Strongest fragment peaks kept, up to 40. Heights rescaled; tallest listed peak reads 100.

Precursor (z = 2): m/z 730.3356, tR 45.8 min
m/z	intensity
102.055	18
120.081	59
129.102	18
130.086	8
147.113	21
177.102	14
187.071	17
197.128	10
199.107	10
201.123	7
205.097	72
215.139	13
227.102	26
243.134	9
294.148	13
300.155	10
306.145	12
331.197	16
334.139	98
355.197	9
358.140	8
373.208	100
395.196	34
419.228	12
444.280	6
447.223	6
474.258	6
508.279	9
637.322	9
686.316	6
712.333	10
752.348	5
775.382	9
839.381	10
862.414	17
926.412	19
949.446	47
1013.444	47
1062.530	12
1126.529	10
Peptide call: FGEISSSDEITM(+15.99)K - 0.99
Modified residues: oxidation on M12; Chemical formula: C61H98N14O25S; Theoretical neutral mass: 1458.6548 Da; Mass error: +1.2 ppm; Matched intensity: 79%; From protein: Protein DOP1B (DOP1B, Q9Y3R5); Residues: 2214-2226; Order taken from the database: F1-G2
Ions assigned: 334.139 (b3+), 205.097 (b2+), 120.081 (immonium F), 1013.444 (y9+), 949.446 (y9-CH4SO+), 395.196 (y3+), 147.113 (y1+), 926.412 (y8+), 129.102 (y1-H2O+), 102.055 (immonium E), 862.414 (y8-CH4SO+), 187.071 (GE internal), 331.197 (y3-CH4SO+), 177.102 (a2+), 215.139 (IT internal), 294.148 (y2+), 306.145 (a3+), 419.228 (a4+), 1062.530 (y10-CH4SO+), 1126.529 (y10+), 197.128 (IT-H2O internal), 839.381 (y7+), 300.155 (GEI internal), 243.134 (EI internal), 775.382 (y7-CH4SO+), 508.279 (y4+), 637.322 (y5+), 130.086 (y1-NH3+), 201.123 (IS internal), 444.280 (y4-CH4SO+), 447.223 (b4+), 752.348 (y6+)

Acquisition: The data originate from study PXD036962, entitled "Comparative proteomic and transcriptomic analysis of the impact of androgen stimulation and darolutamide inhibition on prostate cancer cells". The origin of the sample is Homo sapiens. Experimental condition: strain: VCaP; material: prostate cancer cell line. Digest: trypsin. Mass spectrometer: Q Exactive Plus. Fragmentation method: HCD.